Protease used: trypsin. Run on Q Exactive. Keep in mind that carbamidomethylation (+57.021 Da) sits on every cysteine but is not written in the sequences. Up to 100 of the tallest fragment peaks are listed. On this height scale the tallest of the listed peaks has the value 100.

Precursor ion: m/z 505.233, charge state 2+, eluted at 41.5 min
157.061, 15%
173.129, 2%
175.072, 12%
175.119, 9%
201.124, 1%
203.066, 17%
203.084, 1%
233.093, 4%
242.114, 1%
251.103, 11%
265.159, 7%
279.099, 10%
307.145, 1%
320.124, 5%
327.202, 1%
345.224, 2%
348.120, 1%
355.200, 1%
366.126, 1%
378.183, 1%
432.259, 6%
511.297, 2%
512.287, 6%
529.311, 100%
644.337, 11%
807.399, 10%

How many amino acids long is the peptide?
9 amino acid residues.

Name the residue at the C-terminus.
It is arginine (R).

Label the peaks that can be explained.
y1+ at 175.119, y3+ at 345.224, y4+ at 432.259, y5+ at 529.311, y5++ at 265.159, y6+ at 644.337, y7+ at 807.399, b2+ at 203.066, b3+ at 366.126, y5-H2O+ at 511.297, y5-NH3+ at 512.287, b3-H2O+ at 348.120, a2+ at 175.072, int. PSG at 242.114, int. DY-CO at 251.103, int. DY at 279.099, int. PSGL at 355.200

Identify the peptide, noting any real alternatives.
SDYDPSGLR (almost certain, 99%)

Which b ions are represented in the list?
b2 and b3.

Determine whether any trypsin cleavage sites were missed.
Count: 0.

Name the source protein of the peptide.
Uncharacterized protein (THAPSDRAFT_3418, B8BXR1, Thalassiosira pseudonana), residues 195 to 203.